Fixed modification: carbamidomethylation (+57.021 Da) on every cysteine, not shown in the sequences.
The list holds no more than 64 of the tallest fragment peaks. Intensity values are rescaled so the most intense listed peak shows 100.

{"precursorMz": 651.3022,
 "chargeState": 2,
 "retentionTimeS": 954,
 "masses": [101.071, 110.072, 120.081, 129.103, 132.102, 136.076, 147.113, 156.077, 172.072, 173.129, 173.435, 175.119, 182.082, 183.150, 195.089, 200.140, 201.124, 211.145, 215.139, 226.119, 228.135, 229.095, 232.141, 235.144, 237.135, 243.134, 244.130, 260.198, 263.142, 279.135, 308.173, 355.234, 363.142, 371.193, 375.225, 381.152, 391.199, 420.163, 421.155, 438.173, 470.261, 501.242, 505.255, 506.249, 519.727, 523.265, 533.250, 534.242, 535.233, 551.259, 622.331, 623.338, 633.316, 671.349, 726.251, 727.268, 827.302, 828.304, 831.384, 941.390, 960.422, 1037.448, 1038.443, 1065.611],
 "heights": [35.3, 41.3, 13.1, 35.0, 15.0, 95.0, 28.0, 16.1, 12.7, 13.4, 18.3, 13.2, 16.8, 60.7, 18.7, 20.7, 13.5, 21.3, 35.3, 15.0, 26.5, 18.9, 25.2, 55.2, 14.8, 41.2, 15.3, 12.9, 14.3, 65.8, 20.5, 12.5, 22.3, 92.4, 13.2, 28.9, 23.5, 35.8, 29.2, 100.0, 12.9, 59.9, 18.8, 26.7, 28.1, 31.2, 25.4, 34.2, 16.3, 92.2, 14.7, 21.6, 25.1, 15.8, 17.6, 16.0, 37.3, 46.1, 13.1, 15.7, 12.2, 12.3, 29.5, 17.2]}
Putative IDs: {"NGGLECGIPGDGR": "90%"}
Modifications: only the fixed ones | Chemical formula: C51H84N18O20S | Monoisotopic mass: 1300.5830 Da | Share of listed intensity explained: 9% | Cleavages seen: 8 of 12 | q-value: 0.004 | Observed mass: 1300.590 Da | Cleavage: one end was not made by the enzyme | Order not fixed by the main ion series: N1-G2, G7-I8, P9-D11
Assigned peaks: 172.072 [b2], 175.119 [y1], 229.095 [b3], 232.141 [y2], 501.242 [y5], 671.349 [y7], 831.384 [y8], 960.422 [y9]

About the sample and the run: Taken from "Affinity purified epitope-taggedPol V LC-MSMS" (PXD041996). The specimen is from Arabidopsis thaliana. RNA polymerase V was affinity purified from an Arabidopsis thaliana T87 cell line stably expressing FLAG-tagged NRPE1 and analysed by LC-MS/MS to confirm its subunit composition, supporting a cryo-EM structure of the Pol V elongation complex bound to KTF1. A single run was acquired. Recorded for this sample: strain: T87 cell line; material: cultured cells; genotype: stably expressing 3xFLAG-10xHis-NRPE1 and GFP; extract: anti-FLAG affinity purified Pol V complex; medium: JPL3 medium. The protease here was trypsin. MS instrument: Q Exactive | fragmentation: HCD.